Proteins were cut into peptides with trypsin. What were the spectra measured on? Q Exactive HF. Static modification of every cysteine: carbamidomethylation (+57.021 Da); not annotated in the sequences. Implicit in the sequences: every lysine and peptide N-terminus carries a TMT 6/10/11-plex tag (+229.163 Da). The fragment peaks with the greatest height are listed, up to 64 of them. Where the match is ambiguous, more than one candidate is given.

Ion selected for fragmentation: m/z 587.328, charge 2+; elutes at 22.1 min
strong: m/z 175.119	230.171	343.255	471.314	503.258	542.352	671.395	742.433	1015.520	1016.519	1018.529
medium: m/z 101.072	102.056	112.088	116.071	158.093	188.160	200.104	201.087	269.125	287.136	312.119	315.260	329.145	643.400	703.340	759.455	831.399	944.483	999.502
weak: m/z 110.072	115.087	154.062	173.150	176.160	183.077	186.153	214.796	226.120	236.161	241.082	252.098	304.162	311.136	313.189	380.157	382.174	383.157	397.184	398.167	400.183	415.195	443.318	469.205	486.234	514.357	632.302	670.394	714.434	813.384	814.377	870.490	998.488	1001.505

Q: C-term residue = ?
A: That is arginine (R).

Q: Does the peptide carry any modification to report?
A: None to report.

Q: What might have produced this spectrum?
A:
1. LQAEAQER - 99%

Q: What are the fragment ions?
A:
175.12  y1
304.16  y2
503.26  y4
632.30  y5
703.34  y6
831.40  y7
343.26  b1
471.31  b2
542.35  b3
671.40  b4
742.43  b5
870.49  b6
158.09  y1-NH3
287.14  y2-NH3
415.20  y3-NH3
486.23  y4-NH3
813.38  y7-H2O
814.38  y7-NH3
315.26  a1
443.32  a2
514.36  a3
643.40  a4
714.43  a5
183.08  int(AE-H2O)
200.10  int(QA)
201.09  int(AE)
311.14  int(QAE-H2O)
329.15  int(QAE)
400.18  int(QAEA)
101.07  imm. Q
102.06  imm. E
112.09  imm. R-NH3
230.17  intact tag